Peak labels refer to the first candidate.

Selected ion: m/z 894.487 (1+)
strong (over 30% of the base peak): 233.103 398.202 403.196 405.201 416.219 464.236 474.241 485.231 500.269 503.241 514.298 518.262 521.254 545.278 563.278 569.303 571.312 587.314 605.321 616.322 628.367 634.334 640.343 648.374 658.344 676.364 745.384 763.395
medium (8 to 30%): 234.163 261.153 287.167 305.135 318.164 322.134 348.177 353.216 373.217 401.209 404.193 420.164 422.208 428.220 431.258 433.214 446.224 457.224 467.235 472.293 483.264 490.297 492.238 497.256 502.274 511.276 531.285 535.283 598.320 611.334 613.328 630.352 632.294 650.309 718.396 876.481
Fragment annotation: y5 = 464.236 | y6 +G = 521.254 | y7 +L = 634.334 | b2 +FL = 261.153 | b4 +LG = 431.258 | b6 +SS = 605.321 | b7 +A = 676.364 | b8 +S = 763.395 | y5-H2O = 446.224 | y6-H2O = 503.241 | y7-H2O = 616.322 | b5-H2O = 500.269 | b6-H2O = 587.314 | b7-H2O = 658.344 | b8-H2O = 745.384 | a7 = 648.374 | parent-H2O = 876.481
Potential peptides:
1) FLLGSSASL	0.85
2) FLSGLSASL	0.10
Monoisotopic mass: 893.4858 Da; Share of listed intensity explained: 36%; Protein's organism: Homo sapiens; Residues whose order the peaks leave open: F1-L2

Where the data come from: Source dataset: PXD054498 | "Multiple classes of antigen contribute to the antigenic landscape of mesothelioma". Sample organism: Homo sapiens. Protease: none. Data were collected on Bruker Daltonics timsTOF series.